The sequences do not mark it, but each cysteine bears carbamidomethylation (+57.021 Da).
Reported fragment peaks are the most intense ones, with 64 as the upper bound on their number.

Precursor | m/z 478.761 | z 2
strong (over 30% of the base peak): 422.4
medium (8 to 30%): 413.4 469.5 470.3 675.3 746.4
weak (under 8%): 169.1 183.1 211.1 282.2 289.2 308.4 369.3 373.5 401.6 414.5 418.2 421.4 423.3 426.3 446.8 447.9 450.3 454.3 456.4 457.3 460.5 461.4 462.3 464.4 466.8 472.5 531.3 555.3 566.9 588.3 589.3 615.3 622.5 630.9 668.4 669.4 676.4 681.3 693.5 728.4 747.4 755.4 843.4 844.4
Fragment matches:
  289.2 y2 +NR
  418.2 y3 +E
  588.3 y5 +GL
  675.3 y6 +S
  746.4 y7 +A
  843.4 y8 +P
  422.4 y8^2+
  211.1 b2 +IP
  369.3 b4 +AS
  668.4 b7 +GLE
  413.4 y8-H2O^2+
  469.5 precursor-H2O^2+
  589.3 y5 13C
  669.4 b7 13C
  676.4 y6 13C
  747.4 y7 13C
  844.4 y8 13C
Matches:
1) IPASGLENR, very high
PTMs: none
Chemical formula: C40H69N13O14
Calculated mass: 955.5087 Da
Bonds covered: 6 of 8
Precursor neutral mass: 955.507 Da

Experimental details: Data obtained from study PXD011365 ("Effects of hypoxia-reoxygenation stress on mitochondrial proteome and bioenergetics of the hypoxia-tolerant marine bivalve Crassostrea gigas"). The biological source of the sample is Magallana gigas. Digestion was done with trypsin. Expect fragment mass errors of up to 0.5 m/z.